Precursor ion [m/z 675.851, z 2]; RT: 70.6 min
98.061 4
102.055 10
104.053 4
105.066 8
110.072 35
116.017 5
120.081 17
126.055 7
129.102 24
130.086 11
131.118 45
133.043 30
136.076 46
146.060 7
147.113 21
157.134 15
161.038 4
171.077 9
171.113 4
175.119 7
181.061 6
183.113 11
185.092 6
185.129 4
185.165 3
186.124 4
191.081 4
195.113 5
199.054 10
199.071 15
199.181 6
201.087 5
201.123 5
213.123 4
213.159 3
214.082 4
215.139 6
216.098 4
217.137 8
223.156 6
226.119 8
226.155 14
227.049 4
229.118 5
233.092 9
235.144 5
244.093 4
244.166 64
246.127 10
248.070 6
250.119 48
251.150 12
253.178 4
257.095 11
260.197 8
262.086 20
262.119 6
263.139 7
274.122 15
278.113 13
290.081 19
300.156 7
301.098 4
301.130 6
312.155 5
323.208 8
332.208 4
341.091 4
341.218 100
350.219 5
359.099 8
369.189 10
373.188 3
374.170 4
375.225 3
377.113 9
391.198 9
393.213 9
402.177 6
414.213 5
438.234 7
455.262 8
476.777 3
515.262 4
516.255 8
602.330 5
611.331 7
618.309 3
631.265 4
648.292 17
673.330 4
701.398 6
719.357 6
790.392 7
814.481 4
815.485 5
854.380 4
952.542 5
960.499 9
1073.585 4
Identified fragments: y1 = 147.11 | y2 = 260.20 | y3 = 375.23 | y5 = 618.31 | y6 = 719.36 | y7 = 790.39 | y9 = 960.50 | y10 = 1073.59 | b2 = 278.11 | b3 = 391.20 | y1-18 = 129.10 | y1-17 = 130.09 | b3-18 = 373.19 | b3-17 = 374.17 | a2 = 250.12 | immonium E = 102.06 | immonium Y = 136.08
Peptide: NYLGLATNEDLK (prob. 0.90)
Modified residues: none; Chemical formula: C59H95N15O21; Intensity explained: 22%; Neutral mass: 1349.687 Da

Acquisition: The sample material stems from Staphylococcus aureus. Proteolytic enzyme: trypsin. Run on Q Exactive HF.